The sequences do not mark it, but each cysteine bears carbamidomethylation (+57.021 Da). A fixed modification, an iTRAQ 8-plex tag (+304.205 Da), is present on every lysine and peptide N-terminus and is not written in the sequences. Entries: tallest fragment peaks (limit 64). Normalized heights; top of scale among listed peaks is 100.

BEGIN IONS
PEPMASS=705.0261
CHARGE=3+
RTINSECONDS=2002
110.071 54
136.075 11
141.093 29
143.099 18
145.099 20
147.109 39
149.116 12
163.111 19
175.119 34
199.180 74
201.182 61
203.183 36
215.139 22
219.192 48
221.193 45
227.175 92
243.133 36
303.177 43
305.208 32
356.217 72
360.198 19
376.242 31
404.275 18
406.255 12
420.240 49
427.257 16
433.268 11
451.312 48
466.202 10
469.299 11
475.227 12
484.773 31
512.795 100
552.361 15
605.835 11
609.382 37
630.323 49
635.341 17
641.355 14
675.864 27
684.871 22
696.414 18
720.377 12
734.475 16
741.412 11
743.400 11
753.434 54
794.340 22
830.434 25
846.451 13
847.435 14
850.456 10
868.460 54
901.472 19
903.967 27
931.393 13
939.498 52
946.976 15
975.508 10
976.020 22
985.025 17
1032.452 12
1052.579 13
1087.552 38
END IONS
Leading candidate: QVIGHEITHGFDDQGR
Certainty: moderate, 80%
Lower-ranked matches: another sequence or form (very weak, 20%)
Neutral mass: 2112.056 Da
Ion assignments: 175.119: y1 +R; 360.198: y3 +QG; 475.227: y4 +D; 794.340: y7 +GFD; 931.393: y8 +H; 466.202: y8++; 1032.452: y9 +T; 433.268: b1 +Q; 484.773: b6++; 110.071: Imm-H

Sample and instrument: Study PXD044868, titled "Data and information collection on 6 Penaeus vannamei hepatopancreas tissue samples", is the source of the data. Sampled organism(s): Penaeus vannamei. Recorded for this sample: material: hepatopancreas; treatment: white spot syndrome virus infection; time: 12 h post infection. The digestion used trypsin. Instrument of acquisition: Q Exactive HF.